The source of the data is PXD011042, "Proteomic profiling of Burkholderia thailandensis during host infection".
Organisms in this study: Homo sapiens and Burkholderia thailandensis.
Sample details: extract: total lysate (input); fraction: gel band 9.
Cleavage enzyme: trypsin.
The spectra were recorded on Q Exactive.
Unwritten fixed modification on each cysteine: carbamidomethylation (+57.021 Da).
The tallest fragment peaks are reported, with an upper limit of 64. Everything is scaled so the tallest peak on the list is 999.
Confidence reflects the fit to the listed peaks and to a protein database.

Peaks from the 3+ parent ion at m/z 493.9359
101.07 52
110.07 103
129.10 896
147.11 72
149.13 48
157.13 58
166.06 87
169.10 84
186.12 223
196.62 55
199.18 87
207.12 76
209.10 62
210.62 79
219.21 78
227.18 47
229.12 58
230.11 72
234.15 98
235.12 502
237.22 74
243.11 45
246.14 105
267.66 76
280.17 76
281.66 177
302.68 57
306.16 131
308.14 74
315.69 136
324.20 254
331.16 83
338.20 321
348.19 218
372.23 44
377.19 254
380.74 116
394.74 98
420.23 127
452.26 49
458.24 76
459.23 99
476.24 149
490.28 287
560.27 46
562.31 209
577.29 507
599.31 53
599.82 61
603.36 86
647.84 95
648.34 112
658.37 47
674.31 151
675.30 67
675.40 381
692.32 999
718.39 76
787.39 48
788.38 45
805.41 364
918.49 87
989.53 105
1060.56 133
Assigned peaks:
- 147.11: y1+ +K
- 234.15: y2+ +S
- 348.19: y3+ +N
- 476.24: y4+ +Q
- 577.29: y5+ +T
- 692.32: y6+ +D
- 805.41: y7+ +L
- 918.49: y8+ +L
- 989.53: y9+ +A
- 1060.56: y10+ +A
- 599.31: y11++ +H
- 647.84: y12++ +P
- 186.12: b2+ +GK
- 420.23: b4+ +PH
- 210.62: b4++
- 246.14: b5++ +A
- 562.31: b6+ +A
- 281.66: b6++
- 675.40: b7+ +L
- 338.20: b7++
- 394.74: b8++ +L
- 452.26: b9++ +D
- 129.10: y1-H2O+
- 331.16: y3-NH3+
- 458.24: y4-H2O+
- 459.23: y4-NH3+
- 230.11: y4-NH3++
- 560.27: y5-NH3+
- 674.31: y6-H2O+
- 675.30: y6-NH3+
- 787.39: y7-H2O+
- 788.38: y7-NH3+
- 169.10: b2-NH3+
- 658.37: b7-NH3+
- 199.18: int. LL-CO
- 207.12: int. PH-CO
- 209.10: int. HA
- 227.18: int. LL
- 229.12: int. LD
- 235.12: int. PH
- 243.11: int. QN
- 306.16: int. PHA
- 377.19: int. PHAA
- 490.28: int. PHAAL
- 603.36: int. PHAALL
- 101.07: imm. Q
- 110.07: imm. H
- 599.82: y11++ iso1
- 648.34: y12++ iso1
Leading candidate: GKPHAALLDTQNSK (0.99)
PTMs: none; Formula: C63H106N20O21; Calculated mass: 1478.7841 Da; Mass error: +1.2 ppm; Explained intensity: 86%; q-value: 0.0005; Species: Burkholderia thailandensis; Stretches of unproven order: G1-K2